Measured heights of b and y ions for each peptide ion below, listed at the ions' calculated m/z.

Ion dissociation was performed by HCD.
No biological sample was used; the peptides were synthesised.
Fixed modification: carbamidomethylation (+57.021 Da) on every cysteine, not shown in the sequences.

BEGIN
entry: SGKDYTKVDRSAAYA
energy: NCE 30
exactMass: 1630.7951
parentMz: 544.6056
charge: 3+
m/e        RA         Ion
137.0815   31         b(3)++
145.0608   62         b(2)
273.1557   77         b(3)
324.1554   46         y(3)
326.6505   15         b(6)++
388.1827   231        b(4)
390.6980   62         b(7)++
440.2322   108        b(8)++
490.7616   46         y(9)++
497.7456   46         b(9)++
541.2855   31         y(10)++
551.2460   123        b(5)
575.7962   62         b(10)++
619.3122   46         b(11)++
622.8171   123        y(11)++
638.3256   77         y(6)
652.2937   200        b(6)
654.8307   646        b(12)++
680.3306   246        y(12)++
690.3493   246        b(13)++
744.3781   77         y(13)++
753.3526   308        y(7)
771.8810   1000       b(14)++
772.8888   338        y(14)++
780.3887   77         b(7)
852.4210   354        y(8)
980.5160   62         y(9)
END

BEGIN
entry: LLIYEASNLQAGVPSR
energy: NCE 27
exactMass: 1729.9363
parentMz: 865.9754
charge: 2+
m/e        RA         Ion
175.1190   140        y(1)
227.1754   360        b(2)
340.2595   200        b(3)
359.2037   1000       y(3)
458.2722   50         y(4)
515.2936   150        y(5)
586.3307   170        y(6)
703.4025   60         b(6)
714.3893   250        y(7)
827.4734   110        y(8)
904.4775   60         b(8)
941.5163   160        y(9)
1017.5615  110        b(9)
1028.5483  240        y(10)
1099.5854  360        y(11)
1145.6201  70         b(10)
1228.6281  310        y(12)
1391.6914  350        y(13)
1504.7754  60         y(14)
END

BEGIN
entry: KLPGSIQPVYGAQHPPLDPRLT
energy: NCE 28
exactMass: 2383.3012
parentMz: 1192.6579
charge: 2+
m/e        RA         Ion
486.3035   1000       y(4)
596.3766   20         b(6)
724.4352   40         b(7)
908.5200   130        y(8)
1045.5789  10         y(9)
1072.0684  210        y(20)++
1083.6198  10         b(10)
1128.6104  30         y(21)++
1133.1288  10         b(21)++
1301.6960  10         y(12)
1476.7958  30         b(14)
END